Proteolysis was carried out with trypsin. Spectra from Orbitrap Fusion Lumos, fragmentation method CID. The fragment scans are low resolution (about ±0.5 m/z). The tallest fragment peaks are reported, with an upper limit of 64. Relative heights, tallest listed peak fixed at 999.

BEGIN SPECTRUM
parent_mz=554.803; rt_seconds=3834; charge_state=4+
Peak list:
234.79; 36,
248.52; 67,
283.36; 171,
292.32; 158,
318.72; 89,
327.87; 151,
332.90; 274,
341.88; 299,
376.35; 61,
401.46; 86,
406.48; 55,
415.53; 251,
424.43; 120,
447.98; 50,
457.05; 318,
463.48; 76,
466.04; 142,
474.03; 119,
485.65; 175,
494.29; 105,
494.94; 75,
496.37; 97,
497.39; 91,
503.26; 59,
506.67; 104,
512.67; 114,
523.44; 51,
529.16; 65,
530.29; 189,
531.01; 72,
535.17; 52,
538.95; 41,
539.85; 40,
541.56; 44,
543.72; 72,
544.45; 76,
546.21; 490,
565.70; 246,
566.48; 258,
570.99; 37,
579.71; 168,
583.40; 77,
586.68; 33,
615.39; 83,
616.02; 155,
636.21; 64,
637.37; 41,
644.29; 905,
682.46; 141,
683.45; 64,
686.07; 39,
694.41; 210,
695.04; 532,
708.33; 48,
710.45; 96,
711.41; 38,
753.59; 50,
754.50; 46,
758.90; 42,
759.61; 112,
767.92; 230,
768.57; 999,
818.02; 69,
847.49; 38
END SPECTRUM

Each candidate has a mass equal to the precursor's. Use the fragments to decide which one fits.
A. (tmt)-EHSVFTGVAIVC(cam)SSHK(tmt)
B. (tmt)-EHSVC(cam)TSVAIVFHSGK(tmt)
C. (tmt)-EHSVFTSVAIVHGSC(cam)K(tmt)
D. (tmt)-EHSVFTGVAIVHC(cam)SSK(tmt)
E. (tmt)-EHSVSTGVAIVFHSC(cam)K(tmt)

D fits best.

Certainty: confident
Ions assigned:
b3(2+) 292.32
b4(2+) 341.88
y1 376.35
y5(2+) 424.43
b6(2+) 466.04
y6(2+) 474.03
b7(2+) 494.29
b2 496.37
y7(2+) 530.29
y8(2+) 565.70
b3 583.40
y9(2+) 615.39
y10(2+) 644.29
b4 682.46
b4 M+1 683.45
y11(2+) 694.41
y4 710.45
y4 M+1 711.41
y12(2+) 767.92
y5 847.49